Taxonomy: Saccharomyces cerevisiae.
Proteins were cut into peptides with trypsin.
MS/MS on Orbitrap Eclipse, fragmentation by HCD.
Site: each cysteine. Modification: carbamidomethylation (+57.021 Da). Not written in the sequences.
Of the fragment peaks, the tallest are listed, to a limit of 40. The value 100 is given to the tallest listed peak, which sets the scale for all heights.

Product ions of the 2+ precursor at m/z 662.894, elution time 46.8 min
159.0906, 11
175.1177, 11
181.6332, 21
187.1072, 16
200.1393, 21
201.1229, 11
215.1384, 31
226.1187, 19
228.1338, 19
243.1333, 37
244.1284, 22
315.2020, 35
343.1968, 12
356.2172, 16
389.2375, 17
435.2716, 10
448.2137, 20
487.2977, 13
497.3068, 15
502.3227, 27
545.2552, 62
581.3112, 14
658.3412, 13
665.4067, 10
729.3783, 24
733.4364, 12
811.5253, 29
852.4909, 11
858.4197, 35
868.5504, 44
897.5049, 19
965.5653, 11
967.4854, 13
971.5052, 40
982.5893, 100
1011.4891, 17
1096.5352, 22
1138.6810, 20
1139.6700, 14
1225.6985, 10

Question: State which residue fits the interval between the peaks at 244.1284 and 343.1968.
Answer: It works out to 99.0684, which fits valine (V) (residue mass 99.0684).

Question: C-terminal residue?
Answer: It is lysine (K).

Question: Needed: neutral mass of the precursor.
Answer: 1323.773 Da, where the mass equals 2 times (m/z − 1.00728).

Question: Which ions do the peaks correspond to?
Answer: y3 +LEK 389.2375; y4 +I 502.3227; y7 +PLV 811.5253; y8 +G 868.5504; y9 +N 982.5893; y11 +GV 1138.6810; b2 +VS 187.1072; b3 +G 244.1284; b4 +V 343.1968; y9-NH3 965.5653; b3-H2O 226.1187; a4 315.2020; int(ILE) 356.2172

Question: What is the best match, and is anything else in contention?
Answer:
1. VSGVNGPLVILEK (confidence 0.99)

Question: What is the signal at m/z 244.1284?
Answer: You are looking at b3 at m/z 244.1284, which corresponds to the first 3 residues (VSG), charge 1+.

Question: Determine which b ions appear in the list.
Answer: b2, b3 and b4.

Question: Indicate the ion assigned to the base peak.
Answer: Peak at m/z 982.5893, assigned y9: the last 9 residues (NGPLVILEK), charge 1+.